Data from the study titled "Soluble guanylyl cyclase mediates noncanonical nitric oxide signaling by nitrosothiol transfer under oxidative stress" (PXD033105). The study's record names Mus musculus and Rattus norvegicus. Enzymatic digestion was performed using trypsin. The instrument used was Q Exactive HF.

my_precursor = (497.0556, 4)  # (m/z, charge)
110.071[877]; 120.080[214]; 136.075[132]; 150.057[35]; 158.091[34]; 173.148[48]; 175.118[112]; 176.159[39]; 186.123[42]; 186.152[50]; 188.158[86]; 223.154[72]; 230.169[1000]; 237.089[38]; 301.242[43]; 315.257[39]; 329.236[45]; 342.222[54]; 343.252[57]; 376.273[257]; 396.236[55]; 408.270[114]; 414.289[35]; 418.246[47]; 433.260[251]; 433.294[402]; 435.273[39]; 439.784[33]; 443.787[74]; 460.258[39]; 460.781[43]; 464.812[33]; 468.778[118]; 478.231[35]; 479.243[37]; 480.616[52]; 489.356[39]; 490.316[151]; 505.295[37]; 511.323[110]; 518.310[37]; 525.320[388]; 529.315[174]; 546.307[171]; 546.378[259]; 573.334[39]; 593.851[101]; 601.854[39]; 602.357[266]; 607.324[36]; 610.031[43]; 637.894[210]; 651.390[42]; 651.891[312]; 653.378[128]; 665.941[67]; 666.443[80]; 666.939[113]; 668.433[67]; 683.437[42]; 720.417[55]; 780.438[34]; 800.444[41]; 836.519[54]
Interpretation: [+229.1629]-LADK[+229.1629]YPGVHIGK[+229.1629]
ID confidence: 99%
Mods: a TMT 6/10/11-plex tag on the N-terminus, a TMT 6/10/11-plex tag on K4 and a TMT 6/10/11-plex tag on K12
Elemental formula: C84[13C]12H156N19[15N]3O22
Theoretical neutral mass: 1984.2078 Da
Precursor mass error: -7.3 ppm
Explained intensity: 58%
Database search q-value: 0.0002
Observed mass: 1984.193 Da
Order not fixed by the main ion series: P6-G7
Peak annotations: {"y1": 376.273, "y2": 433.294, "y3": 546.378, "y4": 683.437, "y4^2": 342.222, "b1": 343.252, "b2": 414.289, "b3": 529.315, "b4^2": 443.787, "b5^2": 525.320, "b7^2": 602.357, "b8^2": 651.891, "b9^2": 720.417, "b9^3": 480.616, "b10^3": 518.310, "b4-NH3^2": 435.273, "a1": 315.257, "immonium H": 110.071, "immonium Y": 136.075, "whole tag": 230.169}